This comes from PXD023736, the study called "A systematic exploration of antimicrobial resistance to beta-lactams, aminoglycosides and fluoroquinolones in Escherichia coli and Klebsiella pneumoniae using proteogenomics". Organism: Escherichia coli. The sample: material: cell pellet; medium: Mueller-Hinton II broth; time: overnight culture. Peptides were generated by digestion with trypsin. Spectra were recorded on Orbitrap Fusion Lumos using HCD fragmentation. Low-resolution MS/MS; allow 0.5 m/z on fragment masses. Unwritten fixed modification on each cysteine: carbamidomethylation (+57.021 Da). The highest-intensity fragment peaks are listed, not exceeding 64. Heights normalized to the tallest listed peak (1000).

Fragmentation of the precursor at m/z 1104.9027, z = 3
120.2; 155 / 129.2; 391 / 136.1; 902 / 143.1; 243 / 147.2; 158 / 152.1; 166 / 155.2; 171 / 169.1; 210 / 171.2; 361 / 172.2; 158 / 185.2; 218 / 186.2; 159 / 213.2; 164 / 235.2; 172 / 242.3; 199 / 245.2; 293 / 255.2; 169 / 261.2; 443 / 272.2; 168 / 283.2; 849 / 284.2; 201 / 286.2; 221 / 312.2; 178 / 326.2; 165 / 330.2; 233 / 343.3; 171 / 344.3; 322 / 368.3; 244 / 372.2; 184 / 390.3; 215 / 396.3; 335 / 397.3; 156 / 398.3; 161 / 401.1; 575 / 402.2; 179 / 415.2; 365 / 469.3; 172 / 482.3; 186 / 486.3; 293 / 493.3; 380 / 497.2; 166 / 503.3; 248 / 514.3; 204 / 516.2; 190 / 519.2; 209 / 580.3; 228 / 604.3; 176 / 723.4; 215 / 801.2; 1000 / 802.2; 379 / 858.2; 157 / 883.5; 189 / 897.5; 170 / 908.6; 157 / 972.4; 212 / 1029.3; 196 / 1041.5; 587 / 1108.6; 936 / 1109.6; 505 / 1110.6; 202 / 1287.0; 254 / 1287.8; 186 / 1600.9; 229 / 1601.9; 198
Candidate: AVDDIYPM[Oxidation]YGDLQTNPPGLKPQAGSVLLAPR
Reliability: strong, 90%
Mods: oxidation on M8 | Precursor error: +0.1 ppm | Matched intensity: 42% | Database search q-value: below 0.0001 | Protein: Uncharacterized ABC transporter permease YbbP (ybbP, P77504) | Protein positions: 101-131 | Species: Escherichia coli | Order not shown by the fragments: A1-V2, Y6-D11, P16-K20, P21-Q22, A23-L28, P30-R31
Fragment ions:
  272.2 y2 +PR
  343.3 y3 +A
  883.5 y9
  1108.6 y11 +PQ
  1600.9 y16
  801.2 y16 2+
  858.2 y17 2+ +N
  908.6 y18 2+ +T
  972.4 y19 2+ +Q
  1029.3 y20 2+ +L
  171.2 b2 +AV
  286.2 b3 +D
  401.1 b4 +D
  514.3 b5 +I
  255.2 y2-NH3
  326.2 y3-NH3
  143.1 a2
  486.3 a5
  136.1 imm(Y)
  402.2 b4 isotope
  1109.6 y11 isotope
  1601.9 y16 isotope